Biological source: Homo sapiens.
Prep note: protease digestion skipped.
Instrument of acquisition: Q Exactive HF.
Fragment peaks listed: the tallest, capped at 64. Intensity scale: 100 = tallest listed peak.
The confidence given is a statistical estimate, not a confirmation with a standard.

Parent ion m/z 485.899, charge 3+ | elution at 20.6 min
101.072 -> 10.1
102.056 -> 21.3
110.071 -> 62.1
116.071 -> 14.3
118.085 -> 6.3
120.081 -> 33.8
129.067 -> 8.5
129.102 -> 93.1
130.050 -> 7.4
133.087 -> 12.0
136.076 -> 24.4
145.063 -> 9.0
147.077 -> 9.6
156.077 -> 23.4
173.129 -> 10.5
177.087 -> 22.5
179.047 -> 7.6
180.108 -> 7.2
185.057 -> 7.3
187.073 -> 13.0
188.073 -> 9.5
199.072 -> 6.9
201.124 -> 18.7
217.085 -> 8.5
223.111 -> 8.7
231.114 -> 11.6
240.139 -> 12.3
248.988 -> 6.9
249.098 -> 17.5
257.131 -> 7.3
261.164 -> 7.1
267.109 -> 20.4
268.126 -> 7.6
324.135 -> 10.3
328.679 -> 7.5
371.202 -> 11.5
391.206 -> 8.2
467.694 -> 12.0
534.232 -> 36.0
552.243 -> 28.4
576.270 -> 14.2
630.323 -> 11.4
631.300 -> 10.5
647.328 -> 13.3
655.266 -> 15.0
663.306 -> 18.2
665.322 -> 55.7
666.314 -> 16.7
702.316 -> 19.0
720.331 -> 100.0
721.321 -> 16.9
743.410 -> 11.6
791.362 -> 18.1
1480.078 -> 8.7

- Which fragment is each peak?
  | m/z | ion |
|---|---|
| 177.087 | y2+ +SA |
| 576.270 | y6+ |
| 663.306 | y7+ +S |
| 720.331 | y8+ +G |
| 791.362 | y9+ +A |
| 267.109 | b2+ +EH |
| 324.135 | b3+ +G |
| 552.243 | b5+ +ID |
| 665.322 | b6+ +L |
| 702.316 | y8-H2O+ |
| 249.098 | b2-H2O+ |
| 534.232 | b5-H2O+ |
| 647.328 | b6-H2O+ |
| 631.300 | b13-H2O++ |
| 102.056 | a1+ |
| 101.072 | int(AG-CO) |
| 129.067 | int(AG) |
| 145.063 | int(GS) |
| 110.071 | imm(H) |
| 666.314 | b6+ M+1 |

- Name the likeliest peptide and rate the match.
  EHGIDLAGSDRGASA
Chance of being right: 0.99

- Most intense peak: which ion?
  The peak at m/z 720.331 is assigned to y8+, which represents the last 8 residues (GSDRGASA), charge 1+.